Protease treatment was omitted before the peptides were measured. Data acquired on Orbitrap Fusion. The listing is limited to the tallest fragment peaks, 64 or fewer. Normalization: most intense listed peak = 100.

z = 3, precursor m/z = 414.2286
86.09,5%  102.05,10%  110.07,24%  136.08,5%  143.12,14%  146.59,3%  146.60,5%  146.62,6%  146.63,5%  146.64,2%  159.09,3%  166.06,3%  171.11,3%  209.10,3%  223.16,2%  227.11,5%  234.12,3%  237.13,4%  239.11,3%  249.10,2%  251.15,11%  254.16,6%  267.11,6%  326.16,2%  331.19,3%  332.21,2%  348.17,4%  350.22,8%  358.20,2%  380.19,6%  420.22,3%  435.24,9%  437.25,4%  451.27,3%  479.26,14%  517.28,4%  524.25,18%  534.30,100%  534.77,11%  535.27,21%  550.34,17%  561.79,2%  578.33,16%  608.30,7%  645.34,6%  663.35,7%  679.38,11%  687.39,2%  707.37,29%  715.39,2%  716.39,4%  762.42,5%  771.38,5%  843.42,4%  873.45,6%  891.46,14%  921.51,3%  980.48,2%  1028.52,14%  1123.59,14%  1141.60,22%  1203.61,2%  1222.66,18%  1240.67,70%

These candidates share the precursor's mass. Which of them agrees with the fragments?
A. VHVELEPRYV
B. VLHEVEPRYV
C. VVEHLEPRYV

B fits best.

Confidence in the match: confident
Assignments:
- L/I immonium, 86.09
- E immonium, 102.05
- H immonium, 110.07
- Y immonium, 136.08
- internal-LH-28, 223.16
- internal-HE-28, 239.11
- internal-HE-18, 249.10
- internal-LH, 251.15
- internal-PR, 254.16
- internal-HE, 267.11
- b3-18, 332.21
- b3, 350.22
- internal-LHE, 380.19
- y3-17, 420.22
- y3, 437.25
- a4, 451.27
- b4, 479.26
- y4-17, 517.28
- y4, 534.30
- a5, 550.34
- b5, 578.33
- y5-18, 645.34
- y5, 663.35
- a6, 679.38
- b6, 707.37
- y6, 762.42
- y7-18, 873.45
- y7, 891.46
- y8, 1028.52
- b9, 1123.59
- y9, 1141.60
- precursor, 1240.67